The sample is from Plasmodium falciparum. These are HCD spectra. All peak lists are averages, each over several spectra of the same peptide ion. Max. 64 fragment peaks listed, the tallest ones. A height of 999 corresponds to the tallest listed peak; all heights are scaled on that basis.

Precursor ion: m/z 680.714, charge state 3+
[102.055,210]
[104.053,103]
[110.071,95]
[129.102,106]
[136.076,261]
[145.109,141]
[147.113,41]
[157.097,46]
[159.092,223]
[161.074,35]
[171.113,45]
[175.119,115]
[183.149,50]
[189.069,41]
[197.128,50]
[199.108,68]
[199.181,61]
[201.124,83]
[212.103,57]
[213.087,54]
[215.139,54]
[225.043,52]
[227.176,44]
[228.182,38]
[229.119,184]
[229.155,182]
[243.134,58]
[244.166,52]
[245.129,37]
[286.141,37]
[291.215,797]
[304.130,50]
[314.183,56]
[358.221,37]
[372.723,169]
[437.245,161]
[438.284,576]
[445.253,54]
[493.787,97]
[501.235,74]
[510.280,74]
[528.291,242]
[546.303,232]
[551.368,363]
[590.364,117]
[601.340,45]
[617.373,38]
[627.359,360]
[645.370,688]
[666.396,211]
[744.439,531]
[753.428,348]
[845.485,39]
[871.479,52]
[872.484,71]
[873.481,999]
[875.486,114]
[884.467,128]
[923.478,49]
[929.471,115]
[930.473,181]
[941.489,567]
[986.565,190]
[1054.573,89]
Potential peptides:
1. [iTRAQ4plex]-VNSTVVELLGMSDLFK[iTRAQ4plex] (99%)
Mods: an iTRAQ 4-plex tag on the N-terminus and an iTRAQ 4-plex tag on K16
Elemental formula: C86[13C]6H154N20[15N]2O27S
Calculated mass: 2039.1216 Da
Matched intensity: 72%
Bonds covered: 14 of 15
Peak labels: 873.481 b7+, 291.215 y1+, 645.370 b5+, 438.284 y2+, 941.489 y7+, 744.439 b6+, 551.368 y3+, 627.359 b5-H2O+, 753.428 y5+, 528.291 b4-H2O+, 546.303 b4+, 666.396 y4+, 102.055 immonium E, 986.565 b8+, 229.119 int VE, 145.109 intact tag, 884.467 y6+, 104.053 immonium M, 1054.573 y8+, 201.124 int TV, 199.181 int LL-CO, 243.134 int EL, 215.139 int EL-CO, 445.253 b3+, 923.478 y7-H2O+, 171.113 int LG, 227.176 int LL, 189.069 int GM, 845.485 a7+, 617.373 a5+, 358.221 b2+, 161.074 int GM-CO